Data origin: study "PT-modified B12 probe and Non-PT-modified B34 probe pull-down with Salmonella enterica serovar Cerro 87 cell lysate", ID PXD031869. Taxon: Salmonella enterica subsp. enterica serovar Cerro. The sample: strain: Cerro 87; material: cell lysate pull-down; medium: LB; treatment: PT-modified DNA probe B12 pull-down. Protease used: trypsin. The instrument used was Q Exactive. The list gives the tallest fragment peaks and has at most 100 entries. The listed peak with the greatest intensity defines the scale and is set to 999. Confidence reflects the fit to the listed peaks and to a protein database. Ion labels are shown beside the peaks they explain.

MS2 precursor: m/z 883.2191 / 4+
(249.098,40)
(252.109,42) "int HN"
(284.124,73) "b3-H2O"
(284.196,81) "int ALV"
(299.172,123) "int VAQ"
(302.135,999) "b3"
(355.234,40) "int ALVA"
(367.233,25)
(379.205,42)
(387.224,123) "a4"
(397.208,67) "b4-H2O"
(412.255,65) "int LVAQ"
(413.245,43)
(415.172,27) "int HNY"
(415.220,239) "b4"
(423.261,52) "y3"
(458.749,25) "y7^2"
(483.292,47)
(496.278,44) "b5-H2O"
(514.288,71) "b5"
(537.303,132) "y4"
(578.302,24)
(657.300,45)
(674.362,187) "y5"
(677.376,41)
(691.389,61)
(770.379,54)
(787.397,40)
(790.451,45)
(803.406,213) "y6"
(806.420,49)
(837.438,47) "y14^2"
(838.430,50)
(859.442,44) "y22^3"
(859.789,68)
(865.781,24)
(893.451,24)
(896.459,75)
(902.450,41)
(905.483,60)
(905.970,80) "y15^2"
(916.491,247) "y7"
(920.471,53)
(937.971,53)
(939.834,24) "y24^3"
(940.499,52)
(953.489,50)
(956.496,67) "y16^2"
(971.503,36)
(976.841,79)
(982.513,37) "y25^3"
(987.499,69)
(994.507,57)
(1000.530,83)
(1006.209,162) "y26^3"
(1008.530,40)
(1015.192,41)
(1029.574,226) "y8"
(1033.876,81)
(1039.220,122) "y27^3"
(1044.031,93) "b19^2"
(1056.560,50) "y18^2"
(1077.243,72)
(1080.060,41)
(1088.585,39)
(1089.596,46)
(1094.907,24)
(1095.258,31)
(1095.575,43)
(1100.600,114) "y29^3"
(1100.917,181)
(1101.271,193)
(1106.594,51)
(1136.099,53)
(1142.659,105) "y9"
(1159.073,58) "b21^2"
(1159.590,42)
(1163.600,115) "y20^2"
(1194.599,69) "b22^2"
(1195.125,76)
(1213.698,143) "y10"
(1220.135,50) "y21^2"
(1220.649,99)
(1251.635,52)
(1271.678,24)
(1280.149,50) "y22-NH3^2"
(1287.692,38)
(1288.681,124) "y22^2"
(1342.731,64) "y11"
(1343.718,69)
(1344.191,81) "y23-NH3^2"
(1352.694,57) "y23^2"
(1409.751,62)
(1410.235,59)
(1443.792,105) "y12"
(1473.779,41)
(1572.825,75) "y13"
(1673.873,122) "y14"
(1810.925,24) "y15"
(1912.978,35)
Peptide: TEALVAQIQHIDVTVTHTETEALLLEHNYIK
Probability correct: 99%
Other contenders: none close
Mods: none | Precursor error: +0.2 ppm | Bond coverage: 25 of 30 | Measured neutral mass: 3528.847 Da | Order not shown by the fragments: T1-E2, D12-V13, T14-V15, Y29-K31